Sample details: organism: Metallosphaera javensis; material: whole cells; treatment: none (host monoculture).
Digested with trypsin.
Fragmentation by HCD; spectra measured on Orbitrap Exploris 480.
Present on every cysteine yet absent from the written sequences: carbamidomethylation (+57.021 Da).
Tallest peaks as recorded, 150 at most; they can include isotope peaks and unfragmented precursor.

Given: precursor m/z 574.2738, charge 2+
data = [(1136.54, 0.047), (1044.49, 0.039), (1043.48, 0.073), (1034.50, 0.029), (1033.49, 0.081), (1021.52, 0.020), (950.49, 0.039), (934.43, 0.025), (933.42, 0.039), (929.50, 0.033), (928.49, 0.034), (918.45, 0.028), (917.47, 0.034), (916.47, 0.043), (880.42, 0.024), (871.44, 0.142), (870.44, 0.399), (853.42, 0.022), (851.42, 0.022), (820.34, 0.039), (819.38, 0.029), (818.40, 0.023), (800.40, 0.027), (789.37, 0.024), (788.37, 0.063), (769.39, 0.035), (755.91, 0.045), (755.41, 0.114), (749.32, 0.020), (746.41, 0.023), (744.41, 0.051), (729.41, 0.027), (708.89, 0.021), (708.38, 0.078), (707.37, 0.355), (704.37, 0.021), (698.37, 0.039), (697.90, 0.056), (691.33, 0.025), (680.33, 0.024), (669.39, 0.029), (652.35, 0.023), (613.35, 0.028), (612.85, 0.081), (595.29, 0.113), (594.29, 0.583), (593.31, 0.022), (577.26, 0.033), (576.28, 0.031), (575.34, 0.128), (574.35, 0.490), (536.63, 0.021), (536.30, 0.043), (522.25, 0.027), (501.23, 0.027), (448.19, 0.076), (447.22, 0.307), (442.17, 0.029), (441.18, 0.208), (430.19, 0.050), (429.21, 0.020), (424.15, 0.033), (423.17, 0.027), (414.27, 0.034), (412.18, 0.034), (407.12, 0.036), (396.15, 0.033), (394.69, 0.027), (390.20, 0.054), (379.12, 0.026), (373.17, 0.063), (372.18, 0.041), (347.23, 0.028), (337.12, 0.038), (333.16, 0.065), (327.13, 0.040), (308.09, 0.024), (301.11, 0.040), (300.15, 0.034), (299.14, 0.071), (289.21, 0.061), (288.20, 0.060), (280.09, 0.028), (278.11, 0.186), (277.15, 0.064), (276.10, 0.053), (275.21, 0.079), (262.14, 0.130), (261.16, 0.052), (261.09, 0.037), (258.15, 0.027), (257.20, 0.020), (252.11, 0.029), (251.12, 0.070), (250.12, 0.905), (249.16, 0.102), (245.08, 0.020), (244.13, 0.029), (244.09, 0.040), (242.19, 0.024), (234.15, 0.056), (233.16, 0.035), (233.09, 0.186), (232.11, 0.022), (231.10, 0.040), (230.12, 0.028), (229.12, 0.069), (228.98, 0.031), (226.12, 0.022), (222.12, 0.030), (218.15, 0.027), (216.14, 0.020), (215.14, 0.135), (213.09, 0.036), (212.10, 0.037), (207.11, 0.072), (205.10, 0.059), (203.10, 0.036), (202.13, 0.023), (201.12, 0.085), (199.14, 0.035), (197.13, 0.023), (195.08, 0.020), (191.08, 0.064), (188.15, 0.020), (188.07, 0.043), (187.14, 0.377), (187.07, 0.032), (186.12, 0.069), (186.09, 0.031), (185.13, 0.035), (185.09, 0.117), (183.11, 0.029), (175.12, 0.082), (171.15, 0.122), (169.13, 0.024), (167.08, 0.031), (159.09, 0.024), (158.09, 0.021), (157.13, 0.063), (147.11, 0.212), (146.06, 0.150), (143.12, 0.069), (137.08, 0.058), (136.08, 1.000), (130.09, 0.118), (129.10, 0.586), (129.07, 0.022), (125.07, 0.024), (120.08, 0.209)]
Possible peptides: {"NYYIFGQDK": "99%"}
Modified residues: none | Matched intensity: 56% | Backbone bonds with an ion: 7 of 8 | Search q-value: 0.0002 | Order not fixed by the main ion series: N1-Y2
Explained peaks: imm Y 136.08; a2 250.12; y1-H2O 129.10; y5 594.29; y7 870.44; y6 707.37; y4 447.22; y1 147.11; imm F 120.08; b3 441.18; b2 278.11; y7 M+1 871.44; y2 262.14; y1-NH3 130.09; y5 M+1 595.29; int YI-CO 249.16; y6 M+1 708.38; int FGQD 448.19; int YY-CO 299.14; a2 M+1 251.12; int FGQ 333.16; int YI 277.15; y3-NH3 373.17; int FG 205.10; imm Y M+1 137.08; y3 390.20; int IF 261.16; y4-NH3 430.19; y3-H2O 372.18; int GQD 301.11; int YY 327.13; int QD 244.09; b2-NH3 261.09; int IF-CO 233.16; y5-NH3 577.26; b3-NH3 424.15; int GQ 186.09; y5-H2O 576.28; b3 M+1 442.17; y2-H2O 244.13; b3-H2O 423.17; y7-NH3 853.42; int GQ-CO 158.09; y4-H2O 429.21